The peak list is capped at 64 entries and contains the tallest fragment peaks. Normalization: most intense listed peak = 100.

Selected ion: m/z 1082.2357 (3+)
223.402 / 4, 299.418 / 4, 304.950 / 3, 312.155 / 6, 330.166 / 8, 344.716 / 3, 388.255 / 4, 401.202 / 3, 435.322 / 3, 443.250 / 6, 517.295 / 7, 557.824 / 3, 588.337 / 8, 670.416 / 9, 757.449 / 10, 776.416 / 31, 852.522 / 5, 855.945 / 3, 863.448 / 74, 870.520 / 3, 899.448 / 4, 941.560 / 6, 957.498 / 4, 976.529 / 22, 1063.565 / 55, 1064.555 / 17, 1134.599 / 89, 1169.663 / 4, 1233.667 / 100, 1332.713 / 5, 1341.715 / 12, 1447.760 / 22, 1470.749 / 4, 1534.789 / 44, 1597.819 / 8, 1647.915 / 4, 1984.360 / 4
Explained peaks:
312.155 b3-H2O
330.166 b3
388.255 y3
401.202 internal SDVV
443.250 b4
517.295 y4
588.337 y5
670.416 b6
757.449 b7
776.416 y7
852.522 b8-H2O
855.945 b16++
863.448 y8
870.520 b8
941.560 b9
976.529 y9
1063.565 y10
1134.599 y11
1169.663 b11
1233.667 y12
1341.715 b13
1447.760 y14
1534.789 y15
1597.819 b15
Match: ITDLKVSLANNGDQQLSDVVASISSTAEQIK
Confidence: high, 99%
Molecular formula: C137H234N38O52
Cleavages seen: 20 of 30
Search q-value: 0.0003
Source protein: CARDB domain-containing protein (NVIE_028570, A0A060HUM0)
Organism: Nitrososphaera viennensis
Measured neutral mass: 3243.685 Da
Order not fixed by the main ion series: I1-D3, K5-V6, G12-D13, D18-V19, S25-T26, Q29-K31

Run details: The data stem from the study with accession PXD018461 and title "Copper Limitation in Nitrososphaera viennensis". The sample analysed here came from Nitrososphaera viennensis EN76. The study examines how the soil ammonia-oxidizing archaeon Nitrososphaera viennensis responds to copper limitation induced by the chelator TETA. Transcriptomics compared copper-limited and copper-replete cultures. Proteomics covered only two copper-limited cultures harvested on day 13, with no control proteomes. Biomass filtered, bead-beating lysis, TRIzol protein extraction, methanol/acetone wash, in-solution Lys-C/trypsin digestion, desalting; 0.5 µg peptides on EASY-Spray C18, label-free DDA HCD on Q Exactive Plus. Experimental condition: strain: EN76; material: cells; treatment: copper limitation (TETA chelator); time: 13 days; extract: TRIzol protein extract. Peptides were produced with trypsin as the protease. The experiment used Q Exactive Plus as its mass spectrometer. Processing: isotope clusters collapsed and converted to charge 1; other peaks left as measured.